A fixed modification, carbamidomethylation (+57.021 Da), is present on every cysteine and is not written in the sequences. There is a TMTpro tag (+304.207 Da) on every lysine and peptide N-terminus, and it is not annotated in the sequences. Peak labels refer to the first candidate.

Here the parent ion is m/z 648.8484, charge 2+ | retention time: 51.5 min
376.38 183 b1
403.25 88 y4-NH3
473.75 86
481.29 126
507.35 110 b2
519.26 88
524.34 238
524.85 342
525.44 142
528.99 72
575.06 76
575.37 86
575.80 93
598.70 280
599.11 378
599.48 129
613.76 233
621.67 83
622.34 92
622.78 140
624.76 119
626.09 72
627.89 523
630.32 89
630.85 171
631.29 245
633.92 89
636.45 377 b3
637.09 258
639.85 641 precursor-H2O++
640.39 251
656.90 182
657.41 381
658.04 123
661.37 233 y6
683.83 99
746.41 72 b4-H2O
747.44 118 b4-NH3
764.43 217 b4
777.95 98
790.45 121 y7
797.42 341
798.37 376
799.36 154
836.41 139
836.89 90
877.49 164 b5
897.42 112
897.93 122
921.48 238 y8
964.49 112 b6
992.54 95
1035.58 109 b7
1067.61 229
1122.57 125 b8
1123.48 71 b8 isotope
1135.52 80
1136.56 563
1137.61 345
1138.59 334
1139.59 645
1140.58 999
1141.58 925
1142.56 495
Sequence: AMEQLSASR, probability 99%
Modified residues: only the fixed ones
Elemental formula: C47[13C]7H94N14[15N]2O18S
Monoisotopic mass: 1295.6828 Da
Error: -0.4 ppm
Matched intensity: 21%
Bond coverage: 8 of 8
Source protein: Putative Zinc-containing dehydrogenase (KY5_6962, A0A291QJI8)
Position in protein: 348-356
Protein's organism: Streptomyces formicae
Order taken from the database: none

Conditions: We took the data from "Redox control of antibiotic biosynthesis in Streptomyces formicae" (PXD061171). Derived from Streptomyces formicae. Recorded for this sample: material: whole-cell biomass; medium: SFM agar; time: 5 days growth. For digestion, trypsin was used. Instrument: Orbitrap Eclipse, CID. The fragment scans are low resolution (about ±0.5 m/z).